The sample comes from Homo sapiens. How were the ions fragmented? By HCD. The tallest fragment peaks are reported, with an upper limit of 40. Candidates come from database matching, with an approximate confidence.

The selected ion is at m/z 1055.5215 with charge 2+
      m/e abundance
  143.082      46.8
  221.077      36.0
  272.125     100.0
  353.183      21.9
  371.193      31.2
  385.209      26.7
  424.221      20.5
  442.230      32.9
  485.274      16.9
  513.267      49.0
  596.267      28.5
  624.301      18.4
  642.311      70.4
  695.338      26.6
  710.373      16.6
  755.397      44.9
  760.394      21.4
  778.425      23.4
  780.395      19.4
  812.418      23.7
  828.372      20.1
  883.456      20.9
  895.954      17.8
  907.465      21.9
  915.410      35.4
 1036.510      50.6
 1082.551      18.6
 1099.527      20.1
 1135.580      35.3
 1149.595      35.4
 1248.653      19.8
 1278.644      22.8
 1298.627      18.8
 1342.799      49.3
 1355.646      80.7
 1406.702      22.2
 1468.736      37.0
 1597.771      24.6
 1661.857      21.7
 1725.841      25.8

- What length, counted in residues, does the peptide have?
  21 residues.

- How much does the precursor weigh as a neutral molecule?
  2109.028 Da [(m/z − 1.00728) × 2].

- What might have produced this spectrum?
  AAELGAELGAQAISHLEEVSD
Assignment confidence: near certain
Other candidates: n/a

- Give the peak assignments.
  143.082 (b2+); 221.077 (y2+); 272.125 (b3+); 371.193 (internal AELG); 385.209 (b4+); 424.221 (b5-H2O+); 442.230 (b5+); 485.274 (a6+); 513.267 (b6+); 624.301 (b7-H2O+); 642.311 (b7+); 710.373 (b15++); 755.397 (b8+); 812.418 (b9+); 828.372 (y7+); 883.456 (b10+); 895.954 (b18++); 915.410 (y8+); 1082.551 (b12+); 1099.527 (y10+); 1298.627 (y12+); 1355.646 (y13+); 1468.736 (y14+); 1597.771 (y15+); 1661.857 (b17+); 1725.841 (y17+)

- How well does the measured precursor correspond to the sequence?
  The deviation from the calculated m/z of 1055.5186 is +2.8 ppm.

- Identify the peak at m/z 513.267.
  m/z 513.267 is labelled b6+, which refers to the first 6 residues (AAELGA), charge 1+.

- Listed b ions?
  b2, b3, b4, b5, b6, b7, b8, b9, b10, b12, b15, b17 and b18.

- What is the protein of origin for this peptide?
  Probable imidazolonepropionase (AMDHD1, Q96NU7), residues 269 to 289.